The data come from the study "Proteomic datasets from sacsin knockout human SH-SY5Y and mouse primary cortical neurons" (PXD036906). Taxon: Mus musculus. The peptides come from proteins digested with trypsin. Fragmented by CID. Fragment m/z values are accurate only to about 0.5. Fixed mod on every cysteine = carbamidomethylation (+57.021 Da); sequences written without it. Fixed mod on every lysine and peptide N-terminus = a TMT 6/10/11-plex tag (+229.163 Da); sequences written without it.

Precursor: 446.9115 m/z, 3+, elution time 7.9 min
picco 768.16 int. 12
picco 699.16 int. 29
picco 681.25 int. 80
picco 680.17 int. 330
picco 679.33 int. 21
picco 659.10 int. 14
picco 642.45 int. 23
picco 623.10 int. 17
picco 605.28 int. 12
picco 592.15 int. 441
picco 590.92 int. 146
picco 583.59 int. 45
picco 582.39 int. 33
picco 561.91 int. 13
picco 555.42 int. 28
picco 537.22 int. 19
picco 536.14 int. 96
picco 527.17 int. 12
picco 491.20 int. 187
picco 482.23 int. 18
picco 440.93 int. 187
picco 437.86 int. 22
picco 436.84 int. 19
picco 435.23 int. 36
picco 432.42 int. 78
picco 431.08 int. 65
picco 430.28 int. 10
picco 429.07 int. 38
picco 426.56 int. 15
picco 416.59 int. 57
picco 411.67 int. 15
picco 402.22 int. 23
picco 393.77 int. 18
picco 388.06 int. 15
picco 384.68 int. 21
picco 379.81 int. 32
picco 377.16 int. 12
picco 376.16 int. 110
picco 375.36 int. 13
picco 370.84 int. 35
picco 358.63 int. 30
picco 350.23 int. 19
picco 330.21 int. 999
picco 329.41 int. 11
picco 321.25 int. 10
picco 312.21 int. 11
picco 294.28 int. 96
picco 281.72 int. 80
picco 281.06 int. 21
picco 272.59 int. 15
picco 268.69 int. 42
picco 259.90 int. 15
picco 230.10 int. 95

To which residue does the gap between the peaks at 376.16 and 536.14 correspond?
The two peaks differ by 159.98; this matches cysteine (C) with carbamidomethylation, residue mass 160.03.

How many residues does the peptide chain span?
8 amino acid residues.

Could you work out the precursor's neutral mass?
1337.713 Da, calculated as (m/z − 1.00728) × 3.

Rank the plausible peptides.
{"RTGDGSCK": 0.99}

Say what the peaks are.
y2^2+ at 268.69; b4^2+ at 330.21; b5^2+ at 358.63; y1 at 376.16; y1 isotope at 377.16; b6^2+ at 402.22; p-H2O^3+ at 440.93; y2 at 536.14; y2 isotope at 537.22; y4 at 680.17; y4 isotope at 681.25

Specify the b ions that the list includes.
b4, b5 and b6.

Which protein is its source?
Stearoyl-CoA desaturase 2 (Scd2, P13011), residues 349 to 356.

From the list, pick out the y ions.
y1, y2 and y4.